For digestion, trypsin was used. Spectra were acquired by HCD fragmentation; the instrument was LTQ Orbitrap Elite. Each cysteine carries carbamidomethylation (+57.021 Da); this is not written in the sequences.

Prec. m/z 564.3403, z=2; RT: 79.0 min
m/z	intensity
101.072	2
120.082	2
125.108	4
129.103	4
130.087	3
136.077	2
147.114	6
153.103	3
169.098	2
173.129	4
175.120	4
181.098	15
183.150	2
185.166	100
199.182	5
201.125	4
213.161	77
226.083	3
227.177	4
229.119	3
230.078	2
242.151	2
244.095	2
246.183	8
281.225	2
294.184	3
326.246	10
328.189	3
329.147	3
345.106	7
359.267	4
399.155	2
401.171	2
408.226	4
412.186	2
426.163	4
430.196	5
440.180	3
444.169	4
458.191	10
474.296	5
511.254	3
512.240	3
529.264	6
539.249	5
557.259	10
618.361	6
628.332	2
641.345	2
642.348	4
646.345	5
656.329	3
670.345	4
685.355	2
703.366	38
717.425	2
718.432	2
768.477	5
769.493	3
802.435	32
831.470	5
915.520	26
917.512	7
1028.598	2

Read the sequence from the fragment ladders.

Taking the precursor at m/z 564.3403 with its charge of 2+, we get a neutral mass of 1126.666 Da.

From the C-terminus, the y series, with water plus one proton (19.018) as its origin:
y1 147.114: +128.096 = K
y2 246.183: +99.069 = V
y3 359.267: +113.084 = L/I
y4 474.296: +115.029 = D
y6 646.345: +172.049 = a gap (could be D + G, in either order)
y7 703.366: +57.021 = G
y8 802.435: +99.069 = V
y9 915.520: +113.085 = L/I
y10 1028.598: +113.078 = L/I
Intact peptide (MH+) less the final y ion: 99.08 = V

b ladder, read from the N-terminal end, beginning with a proton (1.007):
b2 213.161: +212.154 = a gap (could be L/I + V, in either order)
b3 326.246: +113.085 = L/I

From these steps alone: VLLVG<172.049>DLVK. L is written for L/I.

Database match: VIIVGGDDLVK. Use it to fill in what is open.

GD accounts for the 172.049 gap (calc. 172.048).
Calculated mass 1126.660 Da; observed 1126.666 Da.

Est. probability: 99%
Explained peaks:
| m/z | ion |
|---|---|
| 147.11 | y1 |
| 246.18 | y2 |
| 359.27 | y3 |
| 474.30 | y4 |
| 646.35 | y6 |
| 703.37 | y7 |
| 802.44 | y8 |
| 915.52 | y9 |
| 1028.60 | y10 |
| 213.16 | b2 |
| 326.25 | b3 |
| 129.10 | y1-H2O |
| 130.09 | y1-NH3 |
| 628.33 | y6-H2O |
| 685.36 | y7-H2O |
| 185.17 | a2 |
| 199.18 | internal-II-CO |
| 201.13 | internal-DL-CO |
| 227.18 | internal-II |
| 229.12 | internal-DL |
| 230.08 | internal-GGD |
| 328.19 | internal-DLV |
| 329.15 | internal-VGGD |
| 345.11 | internal-GGDD |
| 401.17 | internal-GDDL |